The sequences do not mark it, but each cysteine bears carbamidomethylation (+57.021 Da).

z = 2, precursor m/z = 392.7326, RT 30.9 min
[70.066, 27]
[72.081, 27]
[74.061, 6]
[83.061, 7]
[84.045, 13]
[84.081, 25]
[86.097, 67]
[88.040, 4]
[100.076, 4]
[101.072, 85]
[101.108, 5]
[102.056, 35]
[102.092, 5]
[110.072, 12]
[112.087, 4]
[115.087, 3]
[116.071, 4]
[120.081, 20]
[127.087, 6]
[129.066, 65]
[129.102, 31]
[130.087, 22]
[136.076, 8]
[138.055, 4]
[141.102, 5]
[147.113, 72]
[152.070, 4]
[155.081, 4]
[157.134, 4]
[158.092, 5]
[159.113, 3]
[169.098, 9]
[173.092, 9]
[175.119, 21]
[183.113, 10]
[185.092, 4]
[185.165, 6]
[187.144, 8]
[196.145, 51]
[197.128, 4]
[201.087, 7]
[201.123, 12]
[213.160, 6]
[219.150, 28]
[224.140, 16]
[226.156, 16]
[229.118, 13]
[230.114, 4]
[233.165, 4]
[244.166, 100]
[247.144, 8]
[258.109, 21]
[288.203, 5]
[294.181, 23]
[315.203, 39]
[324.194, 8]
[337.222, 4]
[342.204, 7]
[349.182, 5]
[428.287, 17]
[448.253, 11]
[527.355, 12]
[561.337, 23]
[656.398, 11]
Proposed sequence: GAEVIAPK [confident]
PTMs: none | Error: +2.0 ppm | Matched intensity: 70% | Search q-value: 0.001 | Organism: Caenorhabditis elegans | Order taken from the database: G1-A2
Ion assignments: y1 +K 147.113 | y2 +P 244.166 | y3 +A 315.203 | y4 +I 428.287 | y5 +V 527.355 | y6 +E 656.398 | b2 +GA 129.066 | b3 +E 258.109 | y1-H2O 129.102 | y1-NH3 130.087 | y2-H2O 226.156 | a2 101.072 | a3 230.114 | int(AP-CO) 141.102 | int(AP) 169.098 | int(AE-CO) 173.092 | int(VI-CO) 185.165 | int(AE) 201.087 | int(EV-CO) 201.123 | int(VI) 213.160 | int(EV) 229.118 | int(EVI-H2O) 324.194 | int(EVI) 342.204 | imm. P 70.066 | imm. V 72.081 | imm. E-H2O 84.045 | imm. K-NH3 84.081 | imm. L/I 86.097 | imm. K 101.108 | imm. E 102.056

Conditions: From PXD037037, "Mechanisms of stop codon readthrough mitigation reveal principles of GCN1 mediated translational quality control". The study covers Caenorhabditis elegans and Homo sapiens. Protein digestion was performed with trypsin. For these measurements the instrument was Q Exactive HF and fragmentation was done by HCD.